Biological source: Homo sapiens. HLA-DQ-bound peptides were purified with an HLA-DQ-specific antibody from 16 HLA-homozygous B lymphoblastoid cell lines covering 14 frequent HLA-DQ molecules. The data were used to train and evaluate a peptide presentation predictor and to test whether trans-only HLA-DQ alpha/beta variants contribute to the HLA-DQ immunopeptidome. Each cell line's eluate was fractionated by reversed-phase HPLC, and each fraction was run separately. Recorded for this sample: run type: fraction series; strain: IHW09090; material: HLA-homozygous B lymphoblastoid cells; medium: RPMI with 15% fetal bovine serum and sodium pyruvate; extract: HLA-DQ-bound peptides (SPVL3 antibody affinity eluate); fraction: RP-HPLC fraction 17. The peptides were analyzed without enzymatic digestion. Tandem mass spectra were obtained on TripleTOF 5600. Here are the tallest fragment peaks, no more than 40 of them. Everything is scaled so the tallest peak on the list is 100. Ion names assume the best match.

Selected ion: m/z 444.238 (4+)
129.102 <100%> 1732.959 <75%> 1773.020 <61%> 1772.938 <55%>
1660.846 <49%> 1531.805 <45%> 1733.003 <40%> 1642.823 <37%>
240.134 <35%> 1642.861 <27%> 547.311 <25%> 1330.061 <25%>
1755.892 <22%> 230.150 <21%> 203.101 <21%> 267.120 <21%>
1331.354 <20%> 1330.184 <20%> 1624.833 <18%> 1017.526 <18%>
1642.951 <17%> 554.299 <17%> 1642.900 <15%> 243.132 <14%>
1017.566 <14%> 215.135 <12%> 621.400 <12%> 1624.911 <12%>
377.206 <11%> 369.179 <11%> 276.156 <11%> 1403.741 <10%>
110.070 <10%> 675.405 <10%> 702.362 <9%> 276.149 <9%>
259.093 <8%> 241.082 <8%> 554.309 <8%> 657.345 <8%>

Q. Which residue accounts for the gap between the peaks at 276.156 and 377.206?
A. Difference 101.050, in line with threonine (T) (residue mass 101.048).

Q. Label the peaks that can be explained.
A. 243.132 b2, 276.156 y2, 377.206 y3, 547.311 y5, 675.405 y6, 702.362 y13(2+), 1017.566 y10, 1531.805 y14, 1642.823 y15-H2O, 1660.846 y15

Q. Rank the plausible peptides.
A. {"IEKEEQAAAEKAVTKE": 0.99}

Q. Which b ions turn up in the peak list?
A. b2.

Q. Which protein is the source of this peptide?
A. Small ribosomal subunit protein uS2B (RPSA2, A0A8I5KQE6), residues 210 to 225; the same sequence is also encoded elsewhere (other genes: 1).

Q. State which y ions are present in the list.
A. y2, y3, y5, y6, y10, y13, y14 and y15.

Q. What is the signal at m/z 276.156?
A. At m/z 276.156 the ion is y2, which denotes the last 2 residues (KE), charge 1+.